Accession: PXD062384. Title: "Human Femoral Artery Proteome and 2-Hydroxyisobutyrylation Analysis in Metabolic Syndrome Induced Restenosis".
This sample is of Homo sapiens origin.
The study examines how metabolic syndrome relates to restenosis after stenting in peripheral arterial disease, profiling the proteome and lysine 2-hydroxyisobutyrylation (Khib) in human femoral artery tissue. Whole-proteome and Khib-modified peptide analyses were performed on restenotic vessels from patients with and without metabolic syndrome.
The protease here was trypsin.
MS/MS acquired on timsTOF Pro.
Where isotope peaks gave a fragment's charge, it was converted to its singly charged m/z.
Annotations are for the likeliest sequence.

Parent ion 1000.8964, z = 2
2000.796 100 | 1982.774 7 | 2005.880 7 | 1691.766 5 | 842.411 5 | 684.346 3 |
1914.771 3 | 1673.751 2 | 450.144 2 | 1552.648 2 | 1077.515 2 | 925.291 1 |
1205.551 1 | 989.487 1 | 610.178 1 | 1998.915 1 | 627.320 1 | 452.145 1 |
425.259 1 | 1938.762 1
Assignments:
- y(3), 425.259
- y(5), 627.320
- y(6), 684.346
- y(8), 842.411
- y(9), 989.487
- y(11), 1205.551
- b(3), 450.144
- b(4), 610.178
- b(7), 925.291
- p, 2000.796
Sequence: C[Cysteinyl]NLC[Carbamidomethyl]GEESFGTGSDHLR
Match confidence: toss-up